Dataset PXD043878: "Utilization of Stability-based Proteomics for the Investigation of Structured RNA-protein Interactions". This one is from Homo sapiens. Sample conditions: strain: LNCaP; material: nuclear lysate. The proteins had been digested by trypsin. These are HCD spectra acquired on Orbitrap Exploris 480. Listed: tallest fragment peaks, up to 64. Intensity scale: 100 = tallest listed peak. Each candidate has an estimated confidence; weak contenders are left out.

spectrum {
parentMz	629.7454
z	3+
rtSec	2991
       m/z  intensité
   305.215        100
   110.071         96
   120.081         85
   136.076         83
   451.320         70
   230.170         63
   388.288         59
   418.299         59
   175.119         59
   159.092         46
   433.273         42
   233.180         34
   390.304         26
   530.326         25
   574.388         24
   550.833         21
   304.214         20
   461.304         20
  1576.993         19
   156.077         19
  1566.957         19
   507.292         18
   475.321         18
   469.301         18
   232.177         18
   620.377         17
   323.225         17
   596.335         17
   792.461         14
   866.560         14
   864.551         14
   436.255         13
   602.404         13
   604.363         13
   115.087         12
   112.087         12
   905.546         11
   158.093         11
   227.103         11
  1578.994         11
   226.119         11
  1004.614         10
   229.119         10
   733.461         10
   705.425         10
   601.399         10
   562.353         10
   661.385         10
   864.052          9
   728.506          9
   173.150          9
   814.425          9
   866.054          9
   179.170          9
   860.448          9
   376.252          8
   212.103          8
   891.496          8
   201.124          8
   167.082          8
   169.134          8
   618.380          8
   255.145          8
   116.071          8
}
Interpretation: [+304.2071]-IGVMSLVK[+304.2071]K[+304.2071] (99%)
Modifications: a TMTpro tag on the N-terminus, a TMTpro tag on K8 and a TMTpro tag on K9 | Calculated monoisotopic mass: 1886.2209 Da | Precursor error: -3.4 ppm | Backbone bonds with an ion: 8 of 8 | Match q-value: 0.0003 | Protein match: Chromodomain-helicase-DNA-binding protein 3 (CHD3, Q12873) | Species: Homo sapiens | Order not fixed by the main ion series: none
Assigned peaks:
- 305.215: intact tag
- 390.304: a1
- 418.299: b1
- 451.320: y1
- 475.321: b2
- 574.388: b3
- 705.425: b4
- 792.461: b5
- 905.546: b6
- 1004.614: b7